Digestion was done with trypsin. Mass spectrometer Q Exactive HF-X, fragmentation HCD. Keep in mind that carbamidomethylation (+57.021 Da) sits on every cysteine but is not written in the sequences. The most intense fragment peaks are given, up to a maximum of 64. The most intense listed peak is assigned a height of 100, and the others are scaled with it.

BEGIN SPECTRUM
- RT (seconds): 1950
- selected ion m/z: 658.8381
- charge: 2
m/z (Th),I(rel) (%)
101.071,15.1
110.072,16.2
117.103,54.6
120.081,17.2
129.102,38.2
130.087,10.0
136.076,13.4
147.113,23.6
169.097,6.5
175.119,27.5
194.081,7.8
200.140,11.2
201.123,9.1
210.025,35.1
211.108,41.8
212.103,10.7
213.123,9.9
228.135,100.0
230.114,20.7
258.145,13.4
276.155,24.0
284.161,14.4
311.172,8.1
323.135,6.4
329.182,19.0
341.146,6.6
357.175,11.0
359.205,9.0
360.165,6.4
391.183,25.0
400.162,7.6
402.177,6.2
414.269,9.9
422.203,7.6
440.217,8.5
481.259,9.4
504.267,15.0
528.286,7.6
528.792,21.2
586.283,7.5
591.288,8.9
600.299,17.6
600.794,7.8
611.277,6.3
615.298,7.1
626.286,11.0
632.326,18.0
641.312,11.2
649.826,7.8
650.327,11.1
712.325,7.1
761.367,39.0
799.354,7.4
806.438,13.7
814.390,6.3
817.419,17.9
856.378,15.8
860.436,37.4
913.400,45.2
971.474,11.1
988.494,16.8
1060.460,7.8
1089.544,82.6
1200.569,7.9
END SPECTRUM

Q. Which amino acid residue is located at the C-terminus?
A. It is lysine (K).

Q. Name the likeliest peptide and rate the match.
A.
1. VQTQVEQIDEK (confident, 99%)

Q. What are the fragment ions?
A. y1 147.113, y2 276.155, y3 391.183, y4 504.267, y5 632.326, y6 761.367, y7 860.436, y8 988.494, y9 1089.544, b2 228.135, b3 329.182, y1-H2O 129.102, y1-NH3 130.087, y2-H2O 258.145, y5-NH3 615.298, y8-NH3 971.474, y10-NH3 1200.569, y10-H2O²⁺ 600.299, y10-NH3²⁺ 600.794, b2-NH3 211.108, b3-H2O 311.172, b4-NH3 440.217, a2 200.140, precursor-NH3²⁺ 650.327, internal QT-H2O 212.103, internal QT 230.114, internal QVE 357.175, Imm-Q 101.071
Probable co-eluting peptide: GSGGFGGSTSYADR [z=2] - y1 175.119, y5 611.277, y6 712.325, y7 799.354, y8 856.378, y9 913.400